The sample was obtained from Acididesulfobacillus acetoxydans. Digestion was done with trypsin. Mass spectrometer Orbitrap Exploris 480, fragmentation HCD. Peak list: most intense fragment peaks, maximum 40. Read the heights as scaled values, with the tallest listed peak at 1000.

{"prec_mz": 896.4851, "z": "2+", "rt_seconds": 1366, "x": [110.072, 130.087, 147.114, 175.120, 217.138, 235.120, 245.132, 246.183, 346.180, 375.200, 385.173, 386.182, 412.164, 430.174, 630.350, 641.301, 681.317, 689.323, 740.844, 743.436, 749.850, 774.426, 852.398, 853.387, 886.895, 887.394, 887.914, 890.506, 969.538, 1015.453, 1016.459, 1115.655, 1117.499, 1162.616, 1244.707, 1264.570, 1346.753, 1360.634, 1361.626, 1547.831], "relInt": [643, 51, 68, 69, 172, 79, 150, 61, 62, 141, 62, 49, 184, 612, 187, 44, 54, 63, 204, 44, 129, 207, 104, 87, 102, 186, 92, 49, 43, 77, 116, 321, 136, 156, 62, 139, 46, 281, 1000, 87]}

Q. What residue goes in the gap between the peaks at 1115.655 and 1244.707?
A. The distance between the peaks is 129.052, which fits the residue mass of glutamate (E), 129.043.

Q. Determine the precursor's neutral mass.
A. 1790.956 Da; that is (m/z − 1.00728) times 2.

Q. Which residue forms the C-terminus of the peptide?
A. Residue: lysine (K).

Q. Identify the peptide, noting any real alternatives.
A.
- MITTTEPKFIPSEAVK	near certain, 99%

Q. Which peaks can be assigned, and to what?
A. 147.11 -> y1, 246.18 -> y2, 630.35 -> y6, 743.44 -> y7, 890.51 -> y8, 1115.66 -> y10, 1244.71 -> y11, 1547.83 -> y14, 774.43 -> y14++, 245.13 -> b2, 346.18 -> b3, 1162.62 -> b10, 130.09 -> y1-NH3, 217.14 -> a2, 385.17 -> internal PSEA
Likely also present: EYHPFTYYGAADAER [z=2] - 175.12 -> y1, 375.20 -> y3, 430.17 -> b3, 689.32 -> y7, 1015.45 -> y9, 1360.63 -> y12